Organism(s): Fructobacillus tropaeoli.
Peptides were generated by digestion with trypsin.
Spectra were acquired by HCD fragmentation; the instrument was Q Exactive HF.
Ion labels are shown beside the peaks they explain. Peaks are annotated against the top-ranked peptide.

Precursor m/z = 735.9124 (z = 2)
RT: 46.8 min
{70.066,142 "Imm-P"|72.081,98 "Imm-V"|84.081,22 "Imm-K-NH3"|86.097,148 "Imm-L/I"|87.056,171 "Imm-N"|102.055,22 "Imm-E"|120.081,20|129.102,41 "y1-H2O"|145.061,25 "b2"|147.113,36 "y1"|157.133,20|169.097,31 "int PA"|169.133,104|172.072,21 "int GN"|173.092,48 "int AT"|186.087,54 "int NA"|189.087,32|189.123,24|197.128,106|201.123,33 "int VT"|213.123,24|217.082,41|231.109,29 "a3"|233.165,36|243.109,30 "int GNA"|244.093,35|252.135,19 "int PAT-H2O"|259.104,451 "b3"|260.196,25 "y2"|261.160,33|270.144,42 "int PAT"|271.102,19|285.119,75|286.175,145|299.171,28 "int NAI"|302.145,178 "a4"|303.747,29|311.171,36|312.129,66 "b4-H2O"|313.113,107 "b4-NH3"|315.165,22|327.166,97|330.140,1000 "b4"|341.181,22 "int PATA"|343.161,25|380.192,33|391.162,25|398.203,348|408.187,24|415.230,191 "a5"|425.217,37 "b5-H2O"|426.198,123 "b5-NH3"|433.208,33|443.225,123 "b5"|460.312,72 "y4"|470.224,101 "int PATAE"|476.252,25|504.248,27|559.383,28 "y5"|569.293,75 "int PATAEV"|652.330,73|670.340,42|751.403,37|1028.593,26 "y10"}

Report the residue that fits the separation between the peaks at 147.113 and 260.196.
Measured gap 113.083 versus residue mass 113.084: a match to leucine or isoleucine (L/I).

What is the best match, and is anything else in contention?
{"SGNAIPATAEVTVLK": "almost certain, 99%"}